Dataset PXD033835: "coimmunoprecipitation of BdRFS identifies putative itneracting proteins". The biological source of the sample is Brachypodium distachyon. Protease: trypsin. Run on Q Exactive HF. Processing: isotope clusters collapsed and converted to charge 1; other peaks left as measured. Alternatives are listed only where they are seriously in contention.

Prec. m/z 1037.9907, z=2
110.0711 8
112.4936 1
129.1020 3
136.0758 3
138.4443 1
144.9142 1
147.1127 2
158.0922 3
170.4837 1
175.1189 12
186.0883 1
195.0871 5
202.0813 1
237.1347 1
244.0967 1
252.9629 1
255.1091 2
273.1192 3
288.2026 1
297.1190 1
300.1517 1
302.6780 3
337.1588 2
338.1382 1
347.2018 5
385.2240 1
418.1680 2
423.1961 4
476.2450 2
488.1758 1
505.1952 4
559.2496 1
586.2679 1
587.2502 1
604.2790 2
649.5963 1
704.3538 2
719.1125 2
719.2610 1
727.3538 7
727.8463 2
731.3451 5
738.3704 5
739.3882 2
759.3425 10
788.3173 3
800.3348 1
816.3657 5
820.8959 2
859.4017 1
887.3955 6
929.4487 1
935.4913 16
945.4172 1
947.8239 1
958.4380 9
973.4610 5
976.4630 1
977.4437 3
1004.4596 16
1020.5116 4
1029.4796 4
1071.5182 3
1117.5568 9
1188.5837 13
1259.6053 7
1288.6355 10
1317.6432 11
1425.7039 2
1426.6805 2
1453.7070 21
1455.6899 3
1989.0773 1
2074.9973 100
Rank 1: ANSYSVHGAALGT[Formyl]NEVEATR (strong, 85%)
Mods: formylation on T13 | Cleavages seen: 12 of 19 | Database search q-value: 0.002 | Protein match: transketolase (LOC100837200, I1H1V5) | Observed mass: 2073.967 Da | Residues whose order the peaks leave open: A1-N2, Y4-V6, G12-N14, E15-V16, A18-T19
Fragment assignments: 110.0711 [imm(H)], 136.0758 [imm(Y)], 158.0922 [a(2)], 175.1189 [y(1)], 186.0883 [b(2)], 195.0871 [int HG], 202.0813 [int NS], 237.1347 [int VH], 255.1091 [b(3)-H2O], 273.1192 [b(3)], 337.1588 [int HGAA], 347.2018 [y(3)], 418.1680 [b(4)-H2O], 476.2450 [y(4)], 505.1952 [b(5)-H2O], 604.2790 [b(6)-H2O], 704.3538 [y(6)], 727.3538 [y(14)++], 731.3451 [a(7)], 759.3425 [b(7)], 816.3657 [b(8)], 859.4017 [a(9)], 887.3955 [b(9)], 929.4487 [y(8)-H2O], 958.4380 [b(10)], 1004.4596 [y(9)], 1029.4796 [precursor-NH3++], 1071.5182 [b(11)], 1117.5568 [y(10)], 1188.5837 [y(11)], 1259.6053 [y(12)], 1453.7070 [y(14)]